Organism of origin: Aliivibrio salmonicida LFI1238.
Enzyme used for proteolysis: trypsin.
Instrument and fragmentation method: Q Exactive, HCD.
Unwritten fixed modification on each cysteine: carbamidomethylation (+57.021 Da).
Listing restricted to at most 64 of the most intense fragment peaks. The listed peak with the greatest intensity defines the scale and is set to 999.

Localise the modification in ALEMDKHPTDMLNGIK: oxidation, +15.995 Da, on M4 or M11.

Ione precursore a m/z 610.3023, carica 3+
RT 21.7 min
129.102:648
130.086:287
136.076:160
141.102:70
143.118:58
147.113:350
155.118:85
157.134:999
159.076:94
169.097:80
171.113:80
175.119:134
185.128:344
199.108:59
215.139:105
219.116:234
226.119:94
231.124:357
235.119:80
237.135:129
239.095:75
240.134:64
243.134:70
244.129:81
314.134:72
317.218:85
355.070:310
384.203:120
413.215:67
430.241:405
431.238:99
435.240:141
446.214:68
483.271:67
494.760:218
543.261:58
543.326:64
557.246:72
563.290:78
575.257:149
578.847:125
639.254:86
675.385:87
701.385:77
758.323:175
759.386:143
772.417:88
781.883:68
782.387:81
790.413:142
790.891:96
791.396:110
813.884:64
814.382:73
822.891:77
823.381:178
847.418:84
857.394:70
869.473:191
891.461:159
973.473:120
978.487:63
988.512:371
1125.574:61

On the basis of y9 2+ at 494.760, y8 at 891.461 and y9 at 988.512, the site that fits is M4, not M11. The position is M4, as in ALEM(+15.99)DKHPTDMLNGIK.

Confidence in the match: 99%
Fragment matches: 147.113 -> y1, 317.218 -> y3, 675.385 -> y6, 790.413 -> y7, 891.461 -> y8, 988.512 -> y9, 494.760 -> y9 2+, 1125.574 -> y10, 563.290 -> y10 2+, 822.891 -> y14 2+, 185.128 -> b2, 129.102 -> y1-H2O, 130.086 -> y1-NH3, 790.891 -> y14-CH4SO 2+, 813.884 -> y14-H2O 2+, 814.382 -> y14-NH3 2+, 823.381 -> b7-H2O, 157.134 -> a2, 314.134 -> int PTD, 791.396 -> y14-CH4SO 2+ isotope